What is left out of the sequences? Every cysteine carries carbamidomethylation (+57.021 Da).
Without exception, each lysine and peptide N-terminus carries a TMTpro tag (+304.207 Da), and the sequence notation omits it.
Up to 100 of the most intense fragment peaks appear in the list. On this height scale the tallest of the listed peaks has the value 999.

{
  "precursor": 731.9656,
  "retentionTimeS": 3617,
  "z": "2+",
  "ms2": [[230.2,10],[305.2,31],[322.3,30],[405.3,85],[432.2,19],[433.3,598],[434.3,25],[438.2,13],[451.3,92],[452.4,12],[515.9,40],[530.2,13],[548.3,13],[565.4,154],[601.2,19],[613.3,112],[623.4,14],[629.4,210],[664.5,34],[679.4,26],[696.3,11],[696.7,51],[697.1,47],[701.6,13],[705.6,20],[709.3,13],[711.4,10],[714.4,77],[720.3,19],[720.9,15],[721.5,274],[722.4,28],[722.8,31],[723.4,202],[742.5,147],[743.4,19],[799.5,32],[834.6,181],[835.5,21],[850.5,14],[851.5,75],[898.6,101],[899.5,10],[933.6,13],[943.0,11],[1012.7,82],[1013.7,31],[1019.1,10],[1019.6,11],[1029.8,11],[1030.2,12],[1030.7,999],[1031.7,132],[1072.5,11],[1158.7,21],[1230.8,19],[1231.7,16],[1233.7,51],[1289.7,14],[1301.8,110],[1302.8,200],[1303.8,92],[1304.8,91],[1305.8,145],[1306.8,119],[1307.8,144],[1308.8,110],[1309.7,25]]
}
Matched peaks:
- y1, 451.3
- y2, 565.4
- y3, 664.5
- y4, 721.5
- y5, 834.6
- y7, 1030.7
- y7 2+, 515.9
- b1, 433.3
- b3, 629.4
- b4, 742.5
- b5, 799.5
- b6, 898.6
- b7, 1012.7
- a1, 405.3
- y1 iso1, 452.4
- y4 iso1, 722.4
- b4 iso1, 743.4
- y5 iso1, 835.5
- b6 iso1, 899.5
- y7 iso1, 1031.7
Match: QPVIGVNK (0.99)
Modified residues: only the fixed ones
Theoretical neutral mass: 1461.9164 Da
Mass error: +0.1 ppm
Matched intensity: 60%
Bond coverage: 6 of 7

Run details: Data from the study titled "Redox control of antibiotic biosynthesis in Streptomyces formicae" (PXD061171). The sample comes from Streptomyces formicae. Conditions of this sample: material: whole-cell biomass; medium: SFM agar; time: 5 days growth. Digestion protease: trypsin. Fragmentation by CID; spectra measured on Orbitrap Eclipse. The fragment scans are low resolution (about ±0.5 m/z).